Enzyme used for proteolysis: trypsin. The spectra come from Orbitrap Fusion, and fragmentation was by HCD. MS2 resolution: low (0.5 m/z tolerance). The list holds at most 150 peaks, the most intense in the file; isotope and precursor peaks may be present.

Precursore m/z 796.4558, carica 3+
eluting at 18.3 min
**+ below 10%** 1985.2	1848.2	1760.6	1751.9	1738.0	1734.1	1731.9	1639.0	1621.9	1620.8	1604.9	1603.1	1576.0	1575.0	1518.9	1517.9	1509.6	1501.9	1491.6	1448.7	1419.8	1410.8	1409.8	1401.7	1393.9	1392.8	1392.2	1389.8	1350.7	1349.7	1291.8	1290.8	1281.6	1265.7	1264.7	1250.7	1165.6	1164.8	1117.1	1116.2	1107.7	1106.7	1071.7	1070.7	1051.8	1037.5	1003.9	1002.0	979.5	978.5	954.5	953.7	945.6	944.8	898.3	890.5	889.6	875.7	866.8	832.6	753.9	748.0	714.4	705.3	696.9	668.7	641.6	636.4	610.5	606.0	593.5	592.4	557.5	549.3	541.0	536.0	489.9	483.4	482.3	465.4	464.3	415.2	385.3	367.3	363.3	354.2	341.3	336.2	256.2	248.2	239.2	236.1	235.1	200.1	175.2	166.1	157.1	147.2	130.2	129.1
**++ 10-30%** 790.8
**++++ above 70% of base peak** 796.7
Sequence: REEIERGQVLAKPGTIKPHTK
Certainty: 99%
PTMs: none; Molecular formula: C104H179N33O31; Error: +0.5 ppm; Intensity explained: 23%; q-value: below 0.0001; Precursor neutral mass: 2386.346 Da; Order not shown by the fragments: R1-A11, G14-I16
Ion assignments:
790.8 parent-H2O 3+
953.7 b17 2+
748.0 b20 3+
714.4 b19 3+
482.3 y4
753.9 b13 2+
705.3 b12 2+
889.6 b16 2+
483.4 y4 13C
668.7 b18 3+
1070.7 b19 2+
944.8 b17-H2O 2+
636.4 b17 3+
610.5 y5
641.6 b11 2+